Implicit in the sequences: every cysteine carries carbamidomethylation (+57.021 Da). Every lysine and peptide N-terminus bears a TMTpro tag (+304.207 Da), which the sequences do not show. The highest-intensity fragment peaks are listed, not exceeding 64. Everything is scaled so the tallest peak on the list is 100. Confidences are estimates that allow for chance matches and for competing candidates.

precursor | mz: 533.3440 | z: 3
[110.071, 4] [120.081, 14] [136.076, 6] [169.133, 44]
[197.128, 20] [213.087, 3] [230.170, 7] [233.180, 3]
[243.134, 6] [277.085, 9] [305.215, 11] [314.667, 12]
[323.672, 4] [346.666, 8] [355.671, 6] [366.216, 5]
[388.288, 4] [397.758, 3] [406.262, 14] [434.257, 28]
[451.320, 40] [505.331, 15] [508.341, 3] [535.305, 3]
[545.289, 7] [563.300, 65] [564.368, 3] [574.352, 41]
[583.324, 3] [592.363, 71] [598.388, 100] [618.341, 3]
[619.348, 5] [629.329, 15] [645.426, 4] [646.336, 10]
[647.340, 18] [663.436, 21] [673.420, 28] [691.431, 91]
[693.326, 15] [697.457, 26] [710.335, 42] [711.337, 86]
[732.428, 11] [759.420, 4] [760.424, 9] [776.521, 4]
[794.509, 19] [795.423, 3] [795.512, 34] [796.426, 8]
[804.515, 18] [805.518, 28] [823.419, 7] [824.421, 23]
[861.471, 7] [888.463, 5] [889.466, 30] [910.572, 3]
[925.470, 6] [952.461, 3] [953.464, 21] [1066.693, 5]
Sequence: TVSVLPVFK - very strong, 99%
Modified residues: only the fixed ones
Elemental formula: C64[13C]14H130N12[15N]4O18
Calculated monoisotopic mass: 1597.0100 Da
Share of listed intensity explained: 50%
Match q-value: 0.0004
From protein: NHL repeat containing 2 (Nhlrc2, A0ABK0M4I3)
Taxon: Rattus norvegicus
Precursor neutral mass: 1597.010 Da
Labelled peaks: 120.081 F immonium, 169.133 PV-CO internal, 197.128 PV internal, 305.215 tag ion, 397.758 y4++, 406.262 b1, 451.320 y1, 505.331 b2, 564.368 a3, 574.352 b3-H2O, 592.363 b3, 598.388 y2, 663.436 a4, 673.420 b4-H2O, 691.431 b4, 697.457 y3, 776.521 a5, 794.509 y4, 804.515 b5

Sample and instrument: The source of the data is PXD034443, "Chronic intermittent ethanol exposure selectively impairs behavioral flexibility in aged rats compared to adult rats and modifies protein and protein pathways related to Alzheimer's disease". The sample comes from Rattus norvegicus. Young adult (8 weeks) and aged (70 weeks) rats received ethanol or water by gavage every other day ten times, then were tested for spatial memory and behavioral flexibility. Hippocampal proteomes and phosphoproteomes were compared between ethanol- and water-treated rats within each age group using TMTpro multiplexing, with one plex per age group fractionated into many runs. Conditions of this sample: material: hippocampus; time: young adult (8 weeks old at start); tmt mix: ethanol gavage and water gavage rats; fraction: 23. Digestion: trypsin. Instrument | Q Exactive HF.